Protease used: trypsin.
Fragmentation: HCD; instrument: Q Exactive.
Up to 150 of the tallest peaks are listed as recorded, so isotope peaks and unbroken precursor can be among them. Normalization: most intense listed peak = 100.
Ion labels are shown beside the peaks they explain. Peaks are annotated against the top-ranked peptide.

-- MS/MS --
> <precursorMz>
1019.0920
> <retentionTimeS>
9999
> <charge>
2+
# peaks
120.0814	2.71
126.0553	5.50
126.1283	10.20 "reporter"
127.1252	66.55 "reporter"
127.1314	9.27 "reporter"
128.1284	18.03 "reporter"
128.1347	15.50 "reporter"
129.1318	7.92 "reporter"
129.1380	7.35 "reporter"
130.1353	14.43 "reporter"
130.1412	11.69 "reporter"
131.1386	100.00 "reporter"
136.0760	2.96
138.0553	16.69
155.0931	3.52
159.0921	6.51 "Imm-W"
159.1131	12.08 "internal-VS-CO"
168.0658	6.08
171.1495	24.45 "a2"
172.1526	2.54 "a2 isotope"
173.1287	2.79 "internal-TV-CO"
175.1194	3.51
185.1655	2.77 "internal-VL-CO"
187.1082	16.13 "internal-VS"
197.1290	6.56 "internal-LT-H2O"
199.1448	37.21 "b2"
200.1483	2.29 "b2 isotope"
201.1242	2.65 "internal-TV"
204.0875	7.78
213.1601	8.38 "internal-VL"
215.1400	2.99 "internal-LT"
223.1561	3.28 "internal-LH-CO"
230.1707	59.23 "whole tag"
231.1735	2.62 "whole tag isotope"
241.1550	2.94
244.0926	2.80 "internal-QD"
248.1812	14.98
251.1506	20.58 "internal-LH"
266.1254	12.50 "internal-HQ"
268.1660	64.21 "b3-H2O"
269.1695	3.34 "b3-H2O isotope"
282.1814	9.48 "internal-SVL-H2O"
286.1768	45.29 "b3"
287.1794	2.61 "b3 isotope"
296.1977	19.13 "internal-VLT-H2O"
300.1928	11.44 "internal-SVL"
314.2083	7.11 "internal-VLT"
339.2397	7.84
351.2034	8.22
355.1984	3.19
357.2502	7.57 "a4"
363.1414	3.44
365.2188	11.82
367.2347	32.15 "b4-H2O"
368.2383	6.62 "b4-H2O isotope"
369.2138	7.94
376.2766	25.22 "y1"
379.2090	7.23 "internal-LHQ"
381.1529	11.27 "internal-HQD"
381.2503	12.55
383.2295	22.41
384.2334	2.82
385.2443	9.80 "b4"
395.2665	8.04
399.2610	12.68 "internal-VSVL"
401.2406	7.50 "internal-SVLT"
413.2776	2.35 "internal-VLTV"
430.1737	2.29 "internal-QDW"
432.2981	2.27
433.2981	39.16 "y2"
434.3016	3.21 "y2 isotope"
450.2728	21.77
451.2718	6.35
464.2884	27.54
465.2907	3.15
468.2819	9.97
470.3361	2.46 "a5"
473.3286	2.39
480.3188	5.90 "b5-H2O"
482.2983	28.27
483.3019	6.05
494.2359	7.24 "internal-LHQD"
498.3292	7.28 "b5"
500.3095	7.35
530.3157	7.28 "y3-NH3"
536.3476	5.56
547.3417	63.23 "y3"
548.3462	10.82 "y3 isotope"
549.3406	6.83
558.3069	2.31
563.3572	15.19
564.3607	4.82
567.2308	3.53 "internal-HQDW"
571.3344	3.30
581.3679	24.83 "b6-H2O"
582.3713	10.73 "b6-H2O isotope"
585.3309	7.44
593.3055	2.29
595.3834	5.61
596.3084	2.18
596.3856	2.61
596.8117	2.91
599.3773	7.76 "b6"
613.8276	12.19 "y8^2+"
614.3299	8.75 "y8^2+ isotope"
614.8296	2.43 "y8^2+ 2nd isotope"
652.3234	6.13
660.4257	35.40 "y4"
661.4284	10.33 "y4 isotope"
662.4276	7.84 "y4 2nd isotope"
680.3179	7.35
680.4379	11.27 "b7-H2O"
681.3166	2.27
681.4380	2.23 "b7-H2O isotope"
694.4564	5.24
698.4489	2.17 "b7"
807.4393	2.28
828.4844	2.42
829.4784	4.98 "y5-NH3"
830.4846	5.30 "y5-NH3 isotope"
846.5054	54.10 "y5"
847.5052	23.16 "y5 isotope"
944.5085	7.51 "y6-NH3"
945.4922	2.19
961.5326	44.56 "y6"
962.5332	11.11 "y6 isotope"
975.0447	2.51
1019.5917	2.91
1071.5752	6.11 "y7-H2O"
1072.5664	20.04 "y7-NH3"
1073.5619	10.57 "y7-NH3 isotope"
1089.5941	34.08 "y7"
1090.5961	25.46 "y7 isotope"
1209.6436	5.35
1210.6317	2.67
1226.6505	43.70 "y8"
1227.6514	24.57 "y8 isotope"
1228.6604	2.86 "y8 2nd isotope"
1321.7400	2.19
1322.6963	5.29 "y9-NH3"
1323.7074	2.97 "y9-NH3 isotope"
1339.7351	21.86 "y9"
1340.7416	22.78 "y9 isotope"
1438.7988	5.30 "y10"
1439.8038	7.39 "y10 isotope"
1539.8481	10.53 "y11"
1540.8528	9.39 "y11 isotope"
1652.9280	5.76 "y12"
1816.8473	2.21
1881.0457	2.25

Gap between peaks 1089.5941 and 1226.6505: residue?
With a residue mass of 137.0589, histidine (H) matches the gap of 137.0564.

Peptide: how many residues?
Its length is 16 residues.

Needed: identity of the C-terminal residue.
K, that is, lysine.

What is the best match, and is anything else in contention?
VVSVLTVLHQDWLNGK(+229.16)
Confidence in the match: near certain

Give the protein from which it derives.
Immunoglobulin gamma-1 heavy chain (P0DOX5), residues 304 to 319; the same sequence is also encoded elsewhere (other genes: 3).

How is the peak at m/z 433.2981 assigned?
The identity of the m/z 433.2981 peak is y2: the last 2 residues (GK), charge 1+.

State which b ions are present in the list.
b2, b3, b4, b5, b6 and b7.

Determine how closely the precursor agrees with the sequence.
Calculated m/z: 1019.0884; error: +3.6 ppm.